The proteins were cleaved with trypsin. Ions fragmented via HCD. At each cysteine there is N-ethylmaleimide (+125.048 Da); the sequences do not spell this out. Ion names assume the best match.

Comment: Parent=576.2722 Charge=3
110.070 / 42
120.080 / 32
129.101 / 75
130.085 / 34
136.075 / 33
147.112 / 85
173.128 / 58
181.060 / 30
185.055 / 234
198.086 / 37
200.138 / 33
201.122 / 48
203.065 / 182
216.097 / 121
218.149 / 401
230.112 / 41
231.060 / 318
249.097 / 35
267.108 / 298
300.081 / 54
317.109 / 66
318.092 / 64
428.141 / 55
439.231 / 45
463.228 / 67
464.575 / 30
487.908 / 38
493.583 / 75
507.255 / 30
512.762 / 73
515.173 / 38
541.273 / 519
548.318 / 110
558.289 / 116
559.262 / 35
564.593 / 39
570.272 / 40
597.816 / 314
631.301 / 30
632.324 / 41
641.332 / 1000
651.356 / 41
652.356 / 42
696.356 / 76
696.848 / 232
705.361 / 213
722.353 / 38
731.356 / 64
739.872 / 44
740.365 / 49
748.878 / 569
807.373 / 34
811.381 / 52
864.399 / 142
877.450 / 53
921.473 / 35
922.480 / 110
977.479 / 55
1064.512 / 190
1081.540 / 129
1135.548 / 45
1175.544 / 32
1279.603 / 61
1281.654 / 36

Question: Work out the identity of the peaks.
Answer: {"147.112": "y1 +K", "218.149": "y2 +A", "558.289": "y6", "877.450": "y8 +YR", "439.231": "y8++", "512.762": "y9++ +F", "1081.540": "y10 +G", "541.273": "y10++", "597.816": "y11++ +L", "1281.654": "y12 +S", "641.332": "y12++", "705.361": "y13++ +Q", "748.878": "y14++ +S", "231.060": "b2 +DD", "318.092": "b3 +S", "129.101": "y1-H2O", "130.085": "y1-NH3", "200.138": "y2-H2O", "201.122": "y2-NH3", "1064.512": "y10-NH3", "632.324": "y12-H2O++", "696.356": "y13-H2O++", "696.848": "y13-NH3++", "739.872": "y14-H2O++", "740.365": "y14-NH3++", "300.081": "b3-H2O", "428.141": "b4-H2O", "515.173": "b5-H2O", "203.065": "a2", "570.272": "precursor-H2O+++", "198.086": "internal SQ-H2O", "216.097": "internal SQ", "120.080": "F immonium", "136.075": "Y immonium"}

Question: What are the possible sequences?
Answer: DDSQSLGFYRPAGDAK
Match confidence: 99%

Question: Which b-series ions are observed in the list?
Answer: b2 and b3.

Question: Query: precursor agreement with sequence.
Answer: The calculated value is m/z 576.2726, and the resulting error is -0.6 ppm.

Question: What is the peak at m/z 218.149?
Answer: The ion observed at m/z 218.149 is y2. It represents the last 2 residues (AK), charge 1+.